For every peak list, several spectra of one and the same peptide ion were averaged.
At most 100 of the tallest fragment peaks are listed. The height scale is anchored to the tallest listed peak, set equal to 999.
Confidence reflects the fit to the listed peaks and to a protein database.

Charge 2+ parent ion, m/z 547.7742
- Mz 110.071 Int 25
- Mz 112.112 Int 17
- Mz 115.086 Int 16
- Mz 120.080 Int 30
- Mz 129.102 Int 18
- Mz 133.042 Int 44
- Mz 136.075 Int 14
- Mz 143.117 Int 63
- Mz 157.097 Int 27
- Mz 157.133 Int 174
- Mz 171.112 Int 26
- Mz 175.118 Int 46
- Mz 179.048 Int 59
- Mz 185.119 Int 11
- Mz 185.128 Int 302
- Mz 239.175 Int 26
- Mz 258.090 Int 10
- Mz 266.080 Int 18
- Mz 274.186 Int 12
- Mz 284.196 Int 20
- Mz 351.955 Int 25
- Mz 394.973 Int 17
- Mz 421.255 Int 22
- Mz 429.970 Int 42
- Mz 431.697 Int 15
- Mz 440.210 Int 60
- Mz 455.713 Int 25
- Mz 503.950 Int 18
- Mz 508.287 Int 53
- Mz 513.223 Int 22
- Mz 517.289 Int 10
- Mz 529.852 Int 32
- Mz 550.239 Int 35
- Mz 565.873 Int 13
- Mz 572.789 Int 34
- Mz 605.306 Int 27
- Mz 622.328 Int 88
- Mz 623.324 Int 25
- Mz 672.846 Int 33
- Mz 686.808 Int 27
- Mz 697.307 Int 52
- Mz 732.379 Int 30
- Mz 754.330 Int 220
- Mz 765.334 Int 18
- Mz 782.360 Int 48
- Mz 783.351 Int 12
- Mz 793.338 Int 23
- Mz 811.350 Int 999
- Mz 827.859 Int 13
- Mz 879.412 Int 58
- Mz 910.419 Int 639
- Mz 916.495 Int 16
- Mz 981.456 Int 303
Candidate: IAVGGFRAGSC(+57.02), 99%
Modifications: carbamidomethylation on C11
Calculated mass: 1093.5339 Da
Protein match: Keratin, type II cuticular Hb5 (KRT85, P78386)
Residues: 66-76
Species: Homo sapiens
Stretches of unproven order: R7-G9
Peak assignments: immonium F 120.08; internal VG-CO 129.10; immonium C(cam) 133.04; internal AV-CO 143.12; internal VG 157.10; a2 157.13; internal AV 171.11; y1 179.05; b2 185.13; y2 266.08; b3 284.20; y9++ 455.71; y5 550.24; y6 697.31; y7 754.33; y8-H2O 793.34; y8 811.35; y9 910.42; b10 916.50; y10 981.46

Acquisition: The sample was prepared from Homo sapiens. How were the ions fragmented? By HCD.